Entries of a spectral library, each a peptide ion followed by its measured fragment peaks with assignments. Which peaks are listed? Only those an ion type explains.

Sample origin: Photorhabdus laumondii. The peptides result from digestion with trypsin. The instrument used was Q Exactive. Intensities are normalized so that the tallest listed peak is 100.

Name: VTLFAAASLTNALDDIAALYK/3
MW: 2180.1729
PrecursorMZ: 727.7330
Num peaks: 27
173.129 27 a2+
183.113 17 b2-H2O+
201.124 36 b2+
215.139 9 internal TL
216.098 12 internal TN
233.166 8 internal LF-CO
261.159 11 internal LF
296.197 35 b3-H2O+
310.177 31 y2+
332.196 9 internal LFA
423.261 19 y3+
494.299 22 y4+
532.313 8 b5+
565.337 26 y5+
585.344 9 b6-H2O+
603.352 12 b6+
674.389 13 b7+
678.421 17 y6+
743.411 14 b8-H2O+
793.447 30 y7+
908.473 100 y8+
957.548 34 b10-H2O+
1021.557 57 y9+
1092.595 23 y10+
1160.626 11 b12+
1206.638 22 y11+
1307.687 19 y12+
Estimated probability: 99%

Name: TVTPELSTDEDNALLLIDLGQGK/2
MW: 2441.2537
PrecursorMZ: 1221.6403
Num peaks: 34
173.129 22 a2+
199.108 13 internal TP
201.124 36 b2+
204.135 16 y2+
227.103 39 internal PE
302.172 20 b3+
328.151 17 internal TPE
340.187 35 internal PEL
389.215 45 y4+
427.219 10 internal VTPE
441.236 12 internal TPEL
502.299 40 y5+
510.258 13 b5-H2O+
528.269 17 b5+
617.326 100 y6+
623.341 14 b6-H2O+
641.352 11 b6+
643.294 14 internal PELSTD
730.410 55 y7+
843.495 68 y8+
956.580 45 y9+
1062.547 14 y20-NH3++
1069.666 25 y10+
1071.055 52 y20++
1121.579 15 y21++
1140.703 12 y11+
1254.751 16 y12+
1369.778 15 y13+
1498.814 17 y14+
1613.844 20 y15+
1714.893 25 y16+
1801.922 44 y17+
1915.013 12 y18+
2141.112 13 y20+
Estimated probability: 99%

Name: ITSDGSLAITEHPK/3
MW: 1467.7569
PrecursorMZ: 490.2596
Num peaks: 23
110.072 20 imm H
129.102 27 y1-H2O+
147.113 18 y1+
161.092 14 internal TS-CO
187.144 64 a2+
189.087 11 internal TS
197.129 9 b2-H2O+
203.066 13 internal SD
215.139 35 b2+
244.166 50 y2+
260.088 17 internal SDG
347.120 11 internal SDGS
368.157 28 internal TEH
381.225 24 y3+
510.268 16 y4+
543.241 18 b6-H2O+
561.252 9 b6+
611.315 100 y5+
724.399 72 y6+
795.436 76 y7+
908.520 23 y8+
1052.575 13 y10+
1167.607 9 y11+
Estimated probability: 99%

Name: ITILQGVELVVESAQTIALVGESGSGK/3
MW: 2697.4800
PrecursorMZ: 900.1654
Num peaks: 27
187.144 8 a2+
197.129 8 b2-H2O+
204.134 9 y2+
215.139 16 b2+
229.119 9 internal VE
242.150 8 internal LQ
310.212 33 b3-H2O+
328.222 15 b3+
348.186 11 y4+
435.220 28 y5+
564.262 16 y6+
569.366 12 b5+
621.284 100 y7+
720.354 54 y8+
725.463 12 b7+
833.436 46 y9+
836.485 8 b8-H2O+
854.500 24 b8+
904.473 91 y10+
967.581 20 b9+
1017.557 40 y11+
1048.643 8 b10-H2O+
1049.638 8 b10-H2O+ isotope
1066.651 23 b10+
1118.606 30 y12+
1246.670 22 y13+
1533.779 8 y16+
Estimated probability: 99%